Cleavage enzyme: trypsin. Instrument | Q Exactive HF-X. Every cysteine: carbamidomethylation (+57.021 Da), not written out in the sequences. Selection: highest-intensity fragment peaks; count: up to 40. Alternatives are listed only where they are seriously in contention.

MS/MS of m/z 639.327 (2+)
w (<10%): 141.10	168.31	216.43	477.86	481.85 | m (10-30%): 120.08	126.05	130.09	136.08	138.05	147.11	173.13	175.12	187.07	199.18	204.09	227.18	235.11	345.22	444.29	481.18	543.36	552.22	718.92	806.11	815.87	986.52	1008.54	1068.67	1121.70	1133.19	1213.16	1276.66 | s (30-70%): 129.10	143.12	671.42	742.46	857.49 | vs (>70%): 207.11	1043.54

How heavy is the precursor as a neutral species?
1276.639 Da = 2 × (m/z − 1.00728).

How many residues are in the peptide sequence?
A total of 12 residues.

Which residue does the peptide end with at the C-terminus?
Arginine, symbol R.

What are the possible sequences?
SFGEDAQVVGIR [very high]

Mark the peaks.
{"120.08": "Imm-F", "175.12": "y1", "187.07": "int GE", "207.11": "a2", "235.11": "b2", "345.22": "y3", "444.29": "y4", "543.36": "y5", "671.42": "y6", "742.46": "y7", "857.49": "y8", "986.52": "y9", "1043.54": "y10"}

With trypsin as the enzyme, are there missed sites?
It has none.

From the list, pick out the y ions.
y1, y3, y4, y5, y6, y7, y8, y9 and y10.

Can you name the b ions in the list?
b2.